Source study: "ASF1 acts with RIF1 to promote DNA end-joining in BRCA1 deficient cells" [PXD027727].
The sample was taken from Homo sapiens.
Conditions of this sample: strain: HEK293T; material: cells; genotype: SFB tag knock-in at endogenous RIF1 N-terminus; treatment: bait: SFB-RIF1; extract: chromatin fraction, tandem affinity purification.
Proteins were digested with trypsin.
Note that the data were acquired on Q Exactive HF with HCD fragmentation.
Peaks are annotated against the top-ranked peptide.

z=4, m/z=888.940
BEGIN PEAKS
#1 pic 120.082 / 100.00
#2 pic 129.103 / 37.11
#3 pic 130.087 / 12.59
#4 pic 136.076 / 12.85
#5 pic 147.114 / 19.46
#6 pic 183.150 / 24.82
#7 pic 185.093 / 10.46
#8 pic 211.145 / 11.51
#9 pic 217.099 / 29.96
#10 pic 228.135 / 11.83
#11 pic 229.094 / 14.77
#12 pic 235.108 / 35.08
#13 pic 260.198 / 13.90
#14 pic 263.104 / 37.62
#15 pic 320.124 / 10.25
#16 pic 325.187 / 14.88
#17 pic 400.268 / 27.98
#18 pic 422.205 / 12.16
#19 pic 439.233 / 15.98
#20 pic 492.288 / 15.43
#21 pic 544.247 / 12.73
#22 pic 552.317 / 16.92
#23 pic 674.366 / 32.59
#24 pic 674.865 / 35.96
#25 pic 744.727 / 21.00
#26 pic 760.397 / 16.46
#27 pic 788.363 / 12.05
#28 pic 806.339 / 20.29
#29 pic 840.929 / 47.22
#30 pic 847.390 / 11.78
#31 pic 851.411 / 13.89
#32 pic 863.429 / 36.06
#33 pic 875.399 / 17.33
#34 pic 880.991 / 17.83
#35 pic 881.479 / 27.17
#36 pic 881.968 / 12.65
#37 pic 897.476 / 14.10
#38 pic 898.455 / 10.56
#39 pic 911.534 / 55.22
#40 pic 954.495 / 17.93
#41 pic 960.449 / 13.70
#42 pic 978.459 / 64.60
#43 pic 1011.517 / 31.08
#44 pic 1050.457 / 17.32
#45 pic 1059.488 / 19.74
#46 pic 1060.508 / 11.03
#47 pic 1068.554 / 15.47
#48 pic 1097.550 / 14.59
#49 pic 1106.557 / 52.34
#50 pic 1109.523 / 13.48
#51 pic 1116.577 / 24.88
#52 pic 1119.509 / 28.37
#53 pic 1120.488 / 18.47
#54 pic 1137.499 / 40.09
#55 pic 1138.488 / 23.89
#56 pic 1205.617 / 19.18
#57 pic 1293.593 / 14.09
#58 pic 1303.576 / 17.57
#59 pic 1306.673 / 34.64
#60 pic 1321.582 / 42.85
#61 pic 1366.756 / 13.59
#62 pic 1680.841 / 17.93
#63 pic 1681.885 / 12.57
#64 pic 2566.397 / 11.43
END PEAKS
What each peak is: y(1) (147.114); y(2) (260.198); y(4) (492.288); y(7) (863.429); y(8) (978.459); y(9) (1106.557); y(10) (1205.617); y(11) (1306.673); y(15) (1680.841); y(15)++ (840.929); y(16)++ (897.476); y(17)++ (954.495); y(18)++ (1011.517); y(20)++ (1116.577); y(20)+++ (744.727); y(30)+++ (1097.550); b(2) (263.104); b(3) (320.124); b(7) (806.339); b(9) (1050.457); b(10) (1137.499); b(12) (1321.582); y(1)-H2O (129.103); y(1)-NH3 (130.087); y(8)-H2O (960.449); b(10)-NH3 (1120.488); b(12)-H2O (1303.576); a(2) (235.108); a(12) (1293.593); PL-CO internal (183.150); SP internal (185.093); PL internal (211.145); LN internal (228.135); NN internal (229.094); PLN internal (325.187); PLNN internal (439.233); PLNNI internal (552.317); immonium F (120.082)
Call: FDGSENRPFSPSPLNNISSTVTVKN[Deamidated]NQETMIK (0.80); alternatively FDGSENRPFSPSPLNNISSTVTVKNN[Deamidated]QETMIK (0.15)
Too few site-determining ions to place the modification firmly.
Organism: Homo sapiens
Observed mass: 3551.731 Da